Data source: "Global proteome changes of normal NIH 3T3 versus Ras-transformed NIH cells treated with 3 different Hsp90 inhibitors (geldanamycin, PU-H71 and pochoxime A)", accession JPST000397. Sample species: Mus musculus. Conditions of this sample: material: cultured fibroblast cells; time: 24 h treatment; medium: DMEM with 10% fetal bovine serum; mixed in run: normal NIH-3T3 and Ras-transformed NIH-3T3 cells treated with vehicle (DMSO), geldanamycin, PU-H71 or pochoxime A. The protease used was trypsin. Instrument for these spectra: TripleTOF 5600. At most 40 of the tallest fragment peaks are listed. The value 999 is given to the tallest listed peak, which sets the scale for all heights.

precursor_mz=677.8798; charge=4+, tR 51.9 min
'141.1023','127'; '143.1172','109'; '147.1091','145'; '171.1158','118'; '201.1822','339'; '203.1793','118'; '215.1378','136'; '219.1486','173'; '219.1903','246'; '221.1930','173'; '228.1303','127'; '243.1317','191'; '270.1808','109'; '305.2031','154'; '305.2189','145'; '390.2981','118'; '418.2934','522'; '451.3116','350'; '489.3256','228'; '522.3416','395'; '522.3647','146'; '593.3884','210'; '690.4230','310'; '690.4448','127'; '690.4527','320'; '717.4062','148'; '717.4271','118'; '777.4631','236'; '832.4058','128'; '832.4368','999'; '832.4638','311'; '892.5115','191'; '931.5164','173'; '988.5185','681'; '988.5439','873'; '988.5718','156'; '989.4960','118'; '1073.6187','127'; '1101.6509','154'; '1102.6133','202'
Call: (+304.21)-LAGGNDVGIFVAGVLEDSPAAK(+304.21) [high]
Chemical formula: C107[13C]14H198N30[15N]2O37 | Calculated mass: 2707.5006 Da | Precursor mass error: -3.9 ppm | Matched intensity: 48% | Bond coverage: 12 of 21 | Observed mass: 2707.490 Da | Residues whose order the peaks leave open: G3-N5, I9-E16
Ion assignments: LE-CO internal = 215.1378; LE internal = 243.1317; VGI internal = 270.1808; a1 = 390.2981; b1 = 418.2934; y1 = 451.3116; b2 = 489.3256; y2 = 522.3647; y3 = 593.3884; y4 = 690.4448; b5 = 717.4271; y5 = 777.4631; b6 = 832.4368; y6 = 892.5115; b7 = 931.5164; b8 = 988.5439